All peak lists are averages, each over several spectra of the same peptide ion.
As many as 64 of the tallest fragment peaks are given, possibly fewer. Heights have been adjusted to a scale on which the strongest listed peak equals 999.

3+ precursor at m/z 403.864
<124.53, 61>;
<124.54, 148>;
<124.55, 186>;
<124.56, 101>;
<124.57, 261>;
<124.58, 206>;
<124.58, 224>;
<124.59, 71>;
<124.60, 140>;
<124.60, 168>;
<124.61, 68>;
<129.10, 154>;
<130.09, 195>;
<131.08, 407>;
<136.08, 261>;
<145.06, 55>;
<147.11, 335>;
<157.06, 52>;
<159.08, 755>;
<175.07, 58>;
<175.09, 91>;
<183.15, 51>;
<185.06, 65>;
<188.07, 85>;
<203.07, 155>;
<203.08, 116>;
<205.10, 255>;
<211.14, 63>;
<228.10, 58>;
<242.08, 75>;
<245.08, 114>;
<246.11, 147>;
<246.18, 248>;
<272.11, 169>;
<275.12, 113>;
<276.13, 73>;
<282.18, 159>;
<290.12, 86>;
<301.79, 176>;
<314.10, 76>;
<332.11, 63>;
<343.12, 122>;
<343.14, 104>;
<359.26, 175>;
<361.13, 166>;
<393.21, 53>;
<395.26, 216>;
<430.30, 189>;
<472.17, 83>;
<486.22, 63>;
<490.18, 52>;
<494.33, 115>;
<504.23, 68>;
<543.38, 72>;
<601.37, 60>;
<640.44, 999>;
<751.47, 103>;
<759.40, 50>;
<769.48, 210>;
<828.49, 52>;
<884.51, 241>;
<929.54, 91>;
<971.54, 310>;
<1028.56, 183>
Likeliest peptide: TGS[+79.9663]DEPLALVK - uncertain / T[+79.9663]GSDEPLALVK - uncertain
The doubt is over which residue is modified.
Protein match: Leucine-specific-binding protein (livK, P04816)
Fragment assignments, assuming the first:
y6	640.44
b2	159.08
a2	131.08
y1	147.11
y2	246.18
y8	884.51
internal PLAL	395.26
y7	769.48
y1-NH3	130.09
y4	430.30
y3	359.26
internal PLA	282.18
y1-H2O	129.10
b4-H3PO4	343.12
internal PLALV	494.33
internal DE	245.08
y7-H2O	751.47
b5-H3PO4	472.17
y5	543.38
internal PL	211.14
b3-H3PO4	228.10
internal PL-CO	183.15

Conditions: The biological source of the sample is Escherichia coli. How were the ions fragmented? By HCD.